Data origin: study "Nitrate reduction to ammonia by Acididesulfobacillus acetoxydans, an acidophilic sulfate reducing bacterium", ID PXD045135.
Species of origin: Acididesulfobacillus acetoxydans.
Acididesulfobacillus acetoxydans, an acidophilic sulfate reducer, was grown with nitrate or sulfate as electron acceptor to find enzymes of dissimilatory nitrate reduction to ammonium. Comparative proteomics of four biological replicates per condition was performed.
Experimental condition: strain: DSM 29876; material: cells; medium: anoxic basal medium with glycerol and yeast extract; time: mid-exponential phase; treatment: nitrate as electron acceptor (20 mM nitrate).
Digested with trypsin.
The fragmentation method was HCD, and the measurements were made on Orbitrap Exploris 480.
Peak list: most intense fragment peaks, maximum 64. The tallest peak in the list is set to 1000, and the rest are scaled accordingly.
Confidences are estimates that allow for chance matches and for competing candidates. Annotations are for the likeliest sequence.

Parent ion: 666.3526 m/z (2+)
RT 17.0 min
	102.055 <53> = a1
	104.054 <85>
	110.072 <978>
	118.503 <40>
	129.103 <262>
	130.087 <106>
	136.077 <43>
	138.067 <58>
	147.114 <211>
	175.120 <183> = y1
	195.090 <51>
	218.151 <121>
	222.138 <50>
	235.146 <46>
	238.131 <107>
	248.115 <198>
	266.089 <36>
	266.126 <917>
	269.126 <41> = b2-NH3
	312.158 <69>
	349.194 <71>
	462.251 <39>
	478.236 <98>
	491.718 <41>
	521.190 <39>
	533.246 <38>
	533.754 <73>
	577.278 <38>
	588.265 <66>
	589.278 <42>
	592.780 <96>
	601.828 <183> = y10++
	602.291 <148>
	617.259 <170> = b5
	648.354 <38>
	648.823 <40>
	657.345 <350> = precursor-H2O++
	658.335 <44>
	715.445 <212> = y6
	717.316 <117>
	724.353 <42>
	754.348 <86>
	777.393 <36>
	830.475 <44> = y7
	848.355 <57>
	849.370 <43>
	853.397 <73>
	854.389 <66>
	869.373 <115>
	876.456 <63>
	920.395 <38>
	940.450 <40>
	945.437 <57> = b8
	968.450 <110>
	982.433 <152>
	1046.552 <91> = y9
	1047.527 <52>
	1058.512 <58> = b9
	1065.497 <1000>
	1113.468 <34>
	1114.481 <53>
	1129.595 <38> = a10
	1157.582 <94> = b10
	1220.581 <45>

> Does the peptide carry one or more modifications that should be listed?
None to report.

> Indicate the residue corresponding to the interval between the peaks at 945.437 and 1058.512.
Peak-to-peak difference 113.075; matches leucine or isoleucine (L/I), residue mass 113.084.

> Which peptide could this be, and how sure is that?
ERSEDISQLVR
Confidence: 0.99

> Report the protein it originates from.
RNA polymerase sigma factor 54 interaction domain protein (DEACI_0791, A0A8S0X6T4), residues 327 to 337.

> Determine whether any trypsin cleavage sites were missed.
Yes, 1; the enzyme did not cut after R2.

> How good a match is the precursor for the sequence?
From the calculated m/z, 666.3493, an error of +4.9 ppm follows.

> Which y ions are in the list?
y1, y6, y7, y9 and y10.